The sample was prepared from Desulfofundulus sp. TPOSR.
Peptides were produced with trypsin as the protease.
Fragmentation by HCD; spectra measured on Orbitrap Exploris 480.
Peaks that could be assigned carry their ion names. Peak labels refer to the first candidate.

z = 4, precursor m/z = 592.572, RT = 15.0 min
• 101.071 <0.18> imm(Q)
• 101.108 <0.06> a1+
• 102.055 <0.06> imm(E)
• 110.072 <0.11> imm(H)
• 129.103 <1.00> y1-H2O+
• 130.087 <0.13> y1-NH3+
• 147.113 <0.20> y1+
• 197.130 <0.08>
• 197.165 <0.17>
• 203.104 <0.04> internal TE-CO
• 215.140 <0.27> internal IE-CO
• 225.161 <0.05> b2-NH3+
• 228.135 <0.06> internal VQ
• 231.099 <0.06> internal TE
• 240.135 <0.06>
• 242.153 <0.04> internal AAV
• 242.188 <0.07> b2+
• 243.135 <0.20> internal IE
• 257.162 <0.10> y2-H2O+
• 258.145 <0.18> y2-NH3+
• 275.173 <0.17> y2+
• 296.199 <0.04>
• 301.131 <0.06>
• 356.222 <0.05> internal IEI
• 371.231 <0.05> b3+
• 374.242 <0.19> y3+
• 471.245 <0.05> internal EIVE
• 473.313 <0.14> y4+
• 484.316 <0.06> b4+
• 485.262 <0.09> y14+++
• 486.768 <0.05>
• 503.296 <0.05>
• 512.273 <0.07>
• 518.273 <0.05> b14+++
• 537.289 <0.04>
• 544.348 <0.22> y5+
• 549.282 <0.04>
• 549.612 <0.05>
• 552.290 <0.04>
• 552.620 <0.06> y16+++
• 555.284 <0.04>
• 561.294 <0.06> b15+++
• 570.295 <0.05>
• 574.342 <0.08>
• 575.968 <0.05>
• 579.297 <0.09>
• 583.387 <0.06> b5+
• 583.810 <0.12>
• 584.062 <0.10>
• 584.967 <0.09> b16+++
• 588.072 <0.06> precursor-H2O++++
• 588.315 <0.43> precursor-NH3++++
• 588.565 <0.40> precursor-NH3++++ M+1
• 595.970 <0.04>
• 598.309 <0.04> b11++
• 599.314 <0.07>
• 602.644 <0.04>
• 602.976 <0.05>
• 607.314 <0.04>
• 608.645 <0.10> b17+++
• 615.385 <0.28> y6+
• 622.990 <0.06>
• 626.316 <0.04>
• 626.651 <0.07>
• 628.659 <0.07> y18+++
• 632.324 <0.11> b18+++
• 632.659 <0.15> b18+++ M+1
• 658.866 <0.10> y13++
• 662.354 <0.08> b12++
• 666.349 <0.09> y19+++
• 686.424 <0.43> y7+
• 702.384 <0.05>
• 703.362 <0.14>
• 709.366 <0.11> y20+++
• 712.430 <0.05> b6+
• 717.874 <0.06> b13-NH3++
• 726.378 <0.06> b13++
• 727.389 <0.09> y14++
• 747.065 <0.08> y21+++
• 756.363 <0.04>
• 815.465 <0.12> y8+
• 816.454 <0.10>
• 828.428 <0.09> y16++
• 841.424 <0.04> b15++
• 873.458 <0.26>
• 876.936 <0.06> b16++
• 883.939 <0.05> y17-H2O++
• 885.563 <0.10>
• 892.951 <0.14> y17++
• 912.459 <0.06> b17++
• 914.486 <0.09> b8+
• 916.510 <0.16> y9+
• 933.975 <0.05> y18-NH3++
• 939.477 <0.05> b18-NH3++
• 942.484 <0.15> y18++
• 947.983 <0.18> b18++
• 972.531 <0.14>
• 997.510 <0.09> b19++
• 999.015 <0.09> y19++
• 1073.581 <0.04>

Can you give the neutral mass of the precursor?
Evaluating 4 × (m/z − 1.00728) gives 2366.259 Da.

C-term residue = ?
Lysine, written K.

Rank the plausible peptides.
KIEIVESDHGSKQTEAAAVVQK (confidence 99%)

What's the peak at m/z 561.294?
m/z 561.294 = b15+++; the first 15 residues (KIEIVESDHGSKQTE), charge 3+.

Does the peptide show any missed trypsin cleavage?
The count is 2, after K1 and K12.